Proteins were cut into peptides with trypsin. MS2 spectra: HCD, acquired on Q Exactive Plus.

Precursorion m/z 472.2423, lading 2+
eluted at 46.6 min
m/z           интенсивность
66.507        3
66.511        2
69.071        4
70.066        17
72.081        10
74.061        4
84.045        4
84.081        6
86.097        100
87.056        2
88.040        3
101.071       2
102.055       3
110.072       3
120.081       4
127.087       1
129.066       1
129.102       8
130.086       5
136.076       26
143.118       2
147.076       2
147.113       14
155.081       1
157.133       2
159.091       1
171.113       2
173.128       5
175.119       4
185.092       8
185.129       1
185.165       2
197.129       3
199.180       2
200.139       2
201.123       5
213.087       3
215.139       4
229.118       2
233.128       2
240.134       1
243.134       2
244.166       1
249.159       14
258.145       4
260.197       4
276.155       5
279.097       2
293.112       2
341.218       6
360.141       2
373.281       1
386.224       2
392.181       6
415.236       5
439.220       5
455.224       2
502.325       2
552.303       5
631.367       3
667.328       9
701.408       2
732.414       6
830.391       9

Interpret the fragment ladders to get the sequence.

Precursor m/z 472.2423 at 2+ works out to 942.470 Da neutral mass.

Start at 19.018 (water plus a proton) and follow the y series from the C-terminus:
y1 147.113: +128.095 = K
y2 276.155: +129.042 = E
y3 439.220: +163.065 = Y
y4 552.303: +113.083 = L/I
y5 667.328: +115.025 = D
y6 830.391: +163.063 = Y
Last y ion to MH+: 113.09 = L/I

Answer: the peptide is IYDLYEK, with calculated mass 942.470 Da. Telling L from I takes more than these masses.

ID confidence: 99%
Fragment annotation: immonium E-18 (84.05); immonium K-17 (84.08); immonium L/I (86.10); immonium D (88.04); immonium E (102.06); y1-18 (129.10); y1-17 (130.09); immonium Y (136.08); y1 (147.11); internal DL-28 (201.12); internal DL (229.12); a2 (249.16); y2-18 (258.15); y2 (276.16); internal YD (279.10); internal YE (293.11); b3 (392.18); y3 (439.22); y4 (552.30); y5 (667.33); y6 (830.39)